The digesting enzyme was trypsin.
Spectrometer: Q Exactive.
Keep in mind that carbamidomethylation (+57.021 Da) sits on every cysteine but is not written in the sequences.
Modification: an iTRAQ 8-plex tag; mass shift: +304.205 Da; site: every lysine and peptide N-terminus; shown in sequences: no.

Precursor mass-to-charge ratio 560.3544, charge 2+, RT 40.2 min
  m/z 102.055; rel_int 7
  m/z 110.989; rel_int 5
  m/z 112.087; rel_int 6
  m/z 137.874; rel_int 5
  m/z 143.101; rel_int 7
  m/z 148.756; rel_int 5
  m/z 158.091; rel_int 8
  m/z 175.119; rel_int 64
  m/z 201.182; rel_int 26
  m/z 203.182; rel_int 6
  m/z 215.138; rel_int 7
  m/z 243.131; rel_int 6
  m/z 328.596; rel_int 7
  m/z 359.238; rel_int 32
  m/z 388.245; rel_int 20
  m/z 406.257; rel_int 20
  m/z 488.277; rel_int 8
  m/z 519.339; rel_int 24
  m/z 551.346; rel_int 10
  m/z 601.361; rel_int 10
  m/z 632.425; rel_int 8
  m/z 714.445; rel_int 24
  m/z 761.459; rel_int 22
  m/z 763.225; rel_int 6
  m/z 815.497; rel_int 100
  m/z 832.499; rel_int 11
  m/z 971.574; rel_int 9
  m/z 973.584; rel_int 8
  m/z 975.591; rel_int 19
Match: TLLELAR (prob. 0.50); else TILELAR (prob. 0.50)
Precursor neutral mass: 1118.694 Da
Fragment annotation for the leading candidate:
y_1: 175.119
y_3: 359.238
y_4: 488.277
y_5: 601.361
y_6: 714.445
b_1: 406.257
b_2: 519.339
b_3: 632.425
b_4: 761.459
y_1-NH3: 158.091
p-H2O++: 551.346
int. LE-CO: 215.138
int. LE: 243.131
imm(E): 102.055
imm(R-NH3): 112.087